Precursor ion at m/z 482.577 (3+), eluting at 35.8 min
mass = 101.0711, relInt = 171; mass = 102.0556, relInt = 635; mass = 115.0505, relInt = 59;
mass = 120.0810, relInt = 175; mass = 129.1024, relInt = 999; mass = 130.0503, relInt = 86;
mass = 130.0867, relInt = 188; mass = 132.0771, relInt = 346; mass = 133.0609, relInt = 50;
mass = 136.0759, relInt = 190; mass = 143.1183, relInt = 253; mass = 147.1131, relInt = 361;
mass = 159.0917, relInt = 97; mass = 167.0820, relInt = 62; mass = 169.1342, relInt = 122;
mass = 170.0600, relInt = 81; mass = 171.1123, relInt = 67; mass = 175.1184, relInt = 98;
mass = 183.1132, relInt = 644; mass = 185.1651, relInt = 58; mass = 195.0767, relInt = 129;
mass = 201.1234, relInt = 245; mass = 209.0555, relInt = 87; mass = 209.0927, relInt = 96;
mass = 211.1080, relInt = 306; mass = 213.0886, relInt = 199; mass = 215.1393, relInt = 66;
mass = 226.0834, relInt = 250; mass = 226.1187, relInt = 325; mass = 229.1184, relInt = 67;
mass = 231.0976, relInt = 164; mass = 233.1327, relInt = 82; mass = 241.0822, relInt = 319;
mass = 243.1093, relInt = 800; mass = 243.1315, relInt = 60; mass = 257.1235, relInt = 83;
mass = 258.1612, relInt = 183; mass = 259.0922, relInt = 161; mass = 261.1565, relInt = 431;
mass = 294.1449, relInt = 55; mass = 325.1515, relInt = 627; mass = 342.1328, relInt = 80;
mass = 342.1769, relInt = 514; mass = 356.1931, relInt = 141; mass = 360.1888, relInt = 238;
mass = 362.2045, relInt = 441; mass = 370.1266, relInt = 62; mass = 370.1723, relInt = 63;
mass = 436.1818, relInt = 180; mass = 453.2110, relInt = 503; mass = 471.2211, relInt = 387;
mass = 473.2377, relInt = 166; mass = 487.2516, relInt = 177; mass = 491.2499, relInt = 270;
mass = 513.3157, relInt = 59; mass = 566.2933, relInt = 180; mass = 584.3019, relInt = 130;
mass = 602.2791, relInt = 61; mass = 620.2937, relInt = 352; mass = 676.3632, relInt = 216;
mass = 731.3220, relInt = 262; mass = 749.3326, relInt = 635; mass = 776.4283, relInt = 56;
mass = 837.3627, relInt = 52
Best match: EVNQLIEEETNK, confident
Monoisotopic mass: 1444.7046 Da; Explained intensity: 66%; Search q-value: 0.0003; Measured neutral mass: 1444.709 Da
Fragment assignments: y1 147.1131, y2 261.1565, y3 362.2045, y4 491.2499, y5 620.2937, y6 749.3326, b2 229.1184, b4 471.2211, b5 584.3019, y1-18 129.1024, y1-17 130.0867, y4-18 473.2377, y5-18 602.2791, y6-18 731.3220, b2-18 211.1080, b3-18 325.1515, b4-18 453.2110, b5-18 566.2933, a1 102.0556, a2 201.1234, internal ET-18 213.0886, internal ET 231.0976, internal EE-18 241.0822, internal NQ 243.1093, internal EE 259.0922, internal VNQ 342.1769, internal NQL 356.1931, immonium Q 101.0711

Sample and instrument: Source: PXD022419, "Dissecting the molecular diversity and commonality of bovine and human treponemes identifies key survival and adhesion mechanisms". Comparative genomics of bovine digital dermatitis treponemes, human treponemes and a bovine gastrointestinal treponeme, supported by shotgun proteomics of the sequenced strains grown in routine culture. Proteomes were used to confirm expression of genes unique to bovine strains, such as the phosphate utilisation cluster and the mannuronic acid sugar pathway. Sample conditions: organism: Treponema pedis; material: cell pellet. Cleavage enzyme: trypsin. Data were collected on Q Exactive.